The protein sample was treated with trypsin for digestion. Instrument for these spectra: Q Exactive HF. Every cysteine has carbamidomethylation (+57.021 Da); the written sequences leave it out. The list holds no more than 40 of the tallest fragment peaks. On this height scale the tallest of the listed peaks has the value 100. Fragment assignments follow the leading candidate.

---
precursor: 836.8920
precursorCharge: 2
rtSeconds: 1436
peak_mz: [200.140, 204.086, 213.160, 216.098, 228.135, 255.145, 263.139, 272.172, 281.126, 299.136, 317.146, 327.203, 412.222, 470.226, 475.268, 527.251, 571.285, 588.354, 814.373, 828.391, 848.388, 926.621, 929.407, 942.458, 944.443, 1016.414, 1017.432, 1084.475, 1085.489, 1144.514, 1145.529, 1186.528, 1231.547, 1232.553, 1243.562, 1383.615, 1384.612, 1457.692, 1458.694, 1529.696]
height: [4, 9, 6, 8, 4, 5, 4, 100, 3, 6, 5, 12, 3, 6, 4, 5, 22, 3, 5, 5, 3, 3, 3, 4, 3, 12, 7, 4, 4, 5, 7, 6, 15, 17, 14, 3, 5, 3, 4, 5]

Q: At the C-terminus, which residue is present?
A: The residue is arginine (R).

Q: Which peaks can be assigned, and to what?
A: 272.172 (y2), 571.285 (y5), 814.373 (y7), 929.407 (y8), 1016.414 (y9), 1186.528 (y11), 1243.562 (y12), 1457.692 (y14), 216.098 (b2), 317.146 (b3), 255.145 (y2-NH3), 299.136 (b3-H2O), 412.222 (b4-H2O), 470.226 (b5-NH3), 527.251 (b6-NH3), 1084.475 (b11-H2O), 1085.489 (b11-NH3), 1383.615 (b14-H2O), 1384.612 (b14-NH3), 828.391 (precursor-NH3^2+), 228.135 (LGG internal), 1458.694 (y14 iso1)

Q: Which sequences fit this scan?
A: QSTLGGLSDQDPSDPR
Est. probability: 99%
Other candidates: -

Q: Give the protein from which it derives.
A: LOW QUALITY PROTEIN: uncharacterized protein LOC113519879 (LOC113519879, A0ABM3MZ11), residues 1092 to 1107.

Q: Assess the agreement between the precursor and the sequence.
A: The calculated m/z equals 836.8923; accordingly, the error equals -0.3 ppm.

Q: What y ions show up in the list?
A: y2, y5, y7, y8, y9, y11, y12 and y14.